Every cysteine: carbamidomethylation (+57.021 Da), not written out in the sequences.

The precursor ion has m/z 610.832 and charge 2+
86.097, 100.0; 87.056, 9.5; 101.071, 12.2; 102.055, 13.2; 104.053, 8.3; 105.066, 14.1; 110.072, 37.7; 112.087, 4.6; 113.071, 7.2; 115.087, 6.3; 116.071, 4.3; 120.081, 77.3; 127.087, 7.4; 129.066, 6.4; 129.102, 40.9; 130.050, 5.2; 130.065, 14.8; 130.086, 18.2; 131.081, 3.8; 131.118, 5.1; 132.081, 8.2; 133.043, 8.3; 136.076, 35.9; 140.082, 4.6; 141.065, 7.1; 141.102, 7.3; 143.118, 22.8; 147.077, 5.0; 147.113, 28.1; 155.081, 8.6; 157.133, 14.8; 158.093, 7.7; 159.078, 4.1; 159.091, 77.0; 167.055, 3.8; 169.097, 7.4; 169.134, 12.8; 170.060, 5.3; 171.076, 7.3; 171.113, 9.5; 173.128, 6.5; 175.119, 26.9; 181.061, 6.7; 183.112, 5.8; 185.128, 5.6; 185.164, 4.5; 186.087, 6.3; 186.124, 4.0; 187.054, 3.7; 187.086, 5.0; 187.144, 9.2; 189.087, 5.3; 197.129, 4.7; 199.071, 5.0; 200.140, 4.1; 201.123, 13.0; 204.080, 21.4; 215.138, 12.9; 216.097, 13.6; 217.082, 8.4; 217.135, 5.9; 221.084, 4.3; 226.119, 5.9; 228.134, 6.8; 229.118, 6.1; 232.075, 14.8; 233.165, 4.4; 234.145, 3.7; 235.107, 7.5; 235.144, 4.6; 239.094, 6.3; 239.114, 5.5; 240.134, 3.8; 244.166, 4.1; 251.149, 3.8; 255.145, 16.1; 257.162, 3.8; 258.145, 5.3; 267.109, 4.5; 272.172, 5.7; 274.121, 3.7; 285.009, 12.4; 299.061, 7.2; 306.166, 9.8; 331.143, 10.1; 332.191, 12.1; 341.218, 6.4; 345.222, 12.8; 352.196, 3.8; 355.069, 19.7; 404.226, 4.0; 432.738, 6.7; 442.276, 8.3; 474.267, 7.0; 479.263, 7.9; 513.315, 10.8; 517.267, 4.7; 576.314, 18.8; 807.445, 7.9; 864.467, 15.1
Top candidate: GLWGPVHELGR
Reliability: 99%
Modifications: none | Monoisotopic mass: 1219.6462 Da | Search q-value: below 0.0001 | Protein match: TRPM8 channel-associated factor 1 (TCAF1, Q9Y4C2) | Observed mass: 1219.649 Da
What each peak is: 86.097 [L/I immonium]; 102.055 [E immonium]; 110.072 [H immonium]; 112.087 [R-NH3 immonium]; 143.118 [a2]; 158.093 [y1-NH3]; 159.091 [W immonium]; 171.113 [b2]; 175.119 [y1]; 306.166 [y5++]; 345.222 [y3]; 404.226 [y7++]; 432.738 [y8++]; 474.267 [y4]; 517.267 [y9-NH3++]; 807.445 [y7]; 864.467 [y8]
Probably co-isolated: CAVVDVPFGGAK [z=2] - 147.113 [y1]; 232.075 [b2]; 331.143 [b3]; 332.191 [y4]; 479.263 [y5]; 576.314 [y6]

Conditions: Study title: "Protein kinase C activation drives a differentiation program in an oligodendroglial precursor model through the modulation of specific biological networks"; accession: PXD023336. Source species: Homo sapiens. Recorded for this sample: strain: MO3.13 oligodendroglial cell line; material: cells; treatment: untreated control; medium: DMEM high glucose with 10% FBS. enzyme=trypsin. Note that the data were acquired on Q Exactive with HCD fragmentation.